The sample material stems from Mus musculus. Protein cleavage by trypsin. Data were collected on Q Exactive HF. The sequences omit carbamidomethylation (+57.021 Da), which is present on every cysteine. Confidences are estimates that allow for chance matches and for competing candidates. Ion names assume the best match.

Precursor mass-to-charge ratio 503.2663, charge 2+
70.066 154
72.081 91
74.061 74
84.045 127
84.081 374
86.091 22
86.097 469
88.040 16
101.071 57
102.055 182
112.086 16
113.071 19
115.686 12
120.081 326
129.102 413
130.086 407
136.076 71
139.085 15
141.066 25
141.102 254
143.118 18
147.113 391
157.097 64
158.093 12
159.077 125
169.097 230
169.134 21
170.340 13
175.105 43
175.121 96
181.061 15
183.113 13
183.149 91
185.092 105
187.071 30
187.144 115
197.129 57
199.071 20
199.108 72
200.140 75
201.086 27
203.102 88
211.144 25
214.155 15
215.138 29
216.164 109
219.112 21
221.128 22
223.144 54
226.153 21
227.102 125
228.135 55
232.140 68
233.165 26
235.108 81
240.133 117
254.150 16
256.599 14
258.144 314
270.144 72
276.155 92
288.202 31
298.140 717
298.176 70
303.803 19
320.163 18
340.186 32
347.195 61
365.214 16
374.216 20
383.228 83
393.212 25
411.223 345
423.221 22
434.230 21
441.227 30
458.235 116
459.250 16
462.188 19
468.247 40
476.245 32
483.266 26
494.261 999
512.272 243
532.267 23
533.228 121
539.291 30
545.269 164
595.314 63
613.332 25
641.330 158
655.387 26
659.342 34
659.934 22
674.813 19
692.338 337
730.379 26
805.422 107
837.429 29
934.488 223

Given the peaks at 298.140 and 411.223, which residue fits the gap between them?
The gap is 113.083, which matches leucine or isoleucine (L/I), residue mass 113.084.

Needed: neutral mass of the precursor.
1004.518 Da, the result of (m/z minus 1.00728) times 2.

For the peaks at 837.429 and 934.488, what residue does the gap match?
The gap amounts to 97.059; the matching residue is proline (P) at residue mass 97.053.

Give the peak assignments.
m/z 494.261: p-H2O^2
m/z 298.140: b3
m/z 86.097: immonium L/I
m/z 129.102: y1-H2O
m/z 130.086: y1-NH3
m/z 147.113: y1
m/z 84.081: immonium K-NH3
m/z 411.223: b4
m/z 120.081: immonium F
m/z 258.144: y2-H2O
m/z 141.102: a2
m/z 169.097: b2
m/z 934.488: y8
m/z 102.055: immonium E
m/z 641.330: b6-H2O
m/z 70.066: immonium P
m/z 84.045: immonium E-H2O
m/z 227.102: internal-PE
m/z 276.155: y2
m/z 383.228: a4
m/z 74.061: immonium T
m/z 270.144: a3
m/z 199.108: internal-PE-CO
m/z 595.314: y5
m/z 347.195: y3
m/z 659.342: b6
m/z 340.186: internal-PEL
m/z 837.429: y7
m/z 201.086: internal-AE
m/z 730.379: b7
m/z 393.212: b4-H2O
m/z 320.163: internal-FTA

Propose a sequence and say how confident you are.
APELFTAEK
Confidence in the match: 95%

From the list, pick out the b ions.
b2, b3, b4, b6 and b7.

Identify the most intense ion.
Peak at m/z 494.261, assigned p-H2O^2: the whole peptide after loss of water.